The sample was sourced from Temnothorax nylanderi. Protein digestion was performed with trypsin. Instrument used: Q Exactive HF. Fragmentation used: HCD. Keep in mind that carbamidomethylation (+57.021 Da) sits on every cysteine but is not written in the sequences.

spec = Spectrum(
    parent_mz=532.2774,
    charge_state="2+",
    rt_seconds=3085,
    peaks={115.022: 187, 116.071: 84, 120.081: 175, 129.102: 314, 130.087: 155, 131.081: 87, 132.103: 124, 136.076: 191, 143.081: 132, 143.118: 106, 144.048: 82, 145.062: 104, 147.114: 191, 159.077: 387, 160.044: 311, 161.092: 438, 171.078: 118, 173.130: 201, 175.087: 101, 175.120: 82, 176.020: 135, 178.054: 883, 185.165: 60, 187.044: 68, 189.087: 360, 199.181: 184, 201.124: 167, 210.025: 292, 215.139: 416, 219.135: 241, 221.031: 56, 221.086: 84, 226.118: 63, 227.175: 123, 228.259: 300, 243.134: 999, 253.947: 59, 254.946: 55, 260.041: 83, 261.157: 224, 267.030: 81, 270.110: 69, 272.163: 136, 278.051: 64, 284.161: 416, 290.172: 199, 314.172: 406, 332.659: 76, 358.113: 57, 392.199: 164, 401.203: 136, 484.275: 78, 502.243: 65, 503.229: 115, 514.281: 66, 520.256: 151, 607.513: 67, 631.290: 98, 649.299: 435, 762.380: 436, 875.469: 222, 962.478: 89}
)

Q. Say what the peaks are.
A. 147.114: y1; 261.157: y2; 392.199: y3; 520.256: y4; 649.299: y5; 762.380: y6; 875.469: y7; 189.087: b2; 129.102: y1-H2O; 130.087: y1-NH3; 502.243: y4-H2O; 503.229: y4-NH3; 631.290: y5-H2O; 171.078: b2-H2O; 284.161: b3-H2O; 161.092: a2; 484.275: internal LIEQ

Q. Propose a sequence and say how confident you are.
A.
#1 TSLIEQMNK, high